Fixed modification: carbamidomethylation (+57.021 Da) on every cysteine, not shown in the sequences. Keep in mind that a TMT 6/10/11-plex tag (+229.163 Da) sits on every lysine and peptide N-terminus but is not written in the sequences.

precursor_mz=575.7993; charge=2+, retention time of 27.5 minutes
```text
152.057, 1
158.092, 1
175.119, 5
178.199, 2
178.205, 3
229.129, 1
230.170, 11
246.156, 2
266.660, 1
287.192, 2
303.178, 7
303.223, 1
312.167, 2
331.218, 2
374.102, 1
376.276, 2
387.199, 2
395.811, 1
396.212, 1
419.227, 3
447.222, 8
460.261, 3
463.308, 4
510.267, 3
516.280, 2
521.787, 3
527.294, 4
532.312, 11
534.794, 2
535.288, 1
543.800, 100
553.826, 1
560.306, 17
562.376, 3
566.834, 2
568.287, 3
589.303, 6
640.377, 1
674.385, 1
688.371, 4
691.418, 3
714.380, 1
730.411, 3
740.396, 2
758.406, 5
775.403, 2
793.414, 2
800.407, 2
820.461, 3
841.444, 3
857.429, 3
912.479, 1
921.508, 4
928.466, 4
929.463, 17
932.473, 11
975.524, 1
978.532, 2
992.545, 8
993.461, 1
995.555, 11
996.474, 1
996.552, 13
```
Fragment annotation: y1-NH3 158.09, y1 175.12, y2-NH3 229.13, whole tag 230.17, y2 246.16, b1 287.19, a2 419.23, b2 447.22, y5-CH4SO 527.29, a3 532.31, precursor-CH4SO^2 543.80, b3 560.31, y6-CH4SO 640.38, a5 730.41, b5-H2O 740.40, b5 758.41, y7-CH4SO 800.41, b6-CH4SO 841.44, b7-CH4SO 912.48
Candidate sequences:
#1 GCIPTM[Oxidation]AR 99%
Mods: oxidation on M6
Molecular formula: C44[13C]4H84N13[15N]O14S2
Calculated monoisotopic mass: 1149.5837 Da
Bonds covered: 6 of 7
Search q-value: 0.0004
From protein: Mitochondrial 2-oxoglutarate/malate carrier protein (Slc25a11, Q9CR62)
Neutral mass: 1149.584 Da
Order not shown by the fragments: P4-T5

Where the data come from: Sample origin: Mus musculus. Sample details: run type: fraction series; material: liver; genotype: Hlcs floxed; time: 24 h fasted; tmt mix: eGFP-injected control and iCre-injected Hlcs liver knockout; fraction: 19. Proteolysis: trypsin. Spectra were acquired by HCD fragmentation; the instrument was Orbitrap Fusion Lumos.